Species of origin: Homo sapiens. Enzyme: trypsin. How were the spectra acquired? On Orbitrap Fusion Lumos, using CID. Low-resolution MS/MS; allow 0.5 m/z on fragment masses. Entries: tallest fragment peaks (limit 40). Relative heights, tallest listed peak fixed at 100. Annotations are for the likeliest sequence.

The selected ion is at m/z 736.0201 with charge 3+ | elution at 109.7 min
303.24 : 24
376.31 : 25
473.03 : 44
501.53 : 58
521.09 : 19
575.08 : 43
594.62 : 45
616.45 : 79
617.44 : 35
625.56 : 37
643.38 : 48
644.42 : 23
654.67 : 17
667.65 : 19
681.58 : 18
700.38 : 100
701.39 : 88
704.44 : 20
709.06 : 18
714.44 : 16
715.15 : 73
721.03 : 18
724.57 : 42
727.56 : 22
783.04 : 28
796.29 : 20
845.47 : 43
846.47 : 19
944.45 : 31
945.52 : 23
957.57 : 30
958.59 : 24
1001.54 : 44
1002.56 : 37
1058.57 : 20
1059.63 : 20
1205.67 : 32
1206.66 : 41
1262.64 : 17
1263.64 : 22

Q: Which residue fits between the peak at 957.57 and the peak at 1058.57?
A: The distance between the peaks is 101.00, which fits the residue mass of threonine (T), 101.05.

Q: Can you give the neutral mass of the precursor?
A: Using (m/z − 1.00728) × 3, the mass is 2205.038 Da.

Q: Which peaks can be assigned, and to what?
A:
y2 +QR 303.24
y5 +PQD 643.38
y6 +G 700.38
y8 +PF 944.45
y8++ 473.03
y9 +G 1001.54
y9++ 501.53
y10++ +M(ox) 575.08
y11++ +T 625.56
y14++ +PDE 796.29
b3 +(tmt)-TVW 616.45
b6 +PDE 957.57
b7 +T 1058.57
b8 +M(ox) 1205.67
b9 +G 1262.64
b8-H2O++ 594.62
b3 iso1 617.44
y5 iso1 644.42
y8 iso1 945.52

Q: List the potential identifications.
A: (tmt)-TVWPDETM(ox)GPFGPQDQR
Estimated confidence: very strong

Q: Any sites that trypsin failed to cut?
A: No missed sites.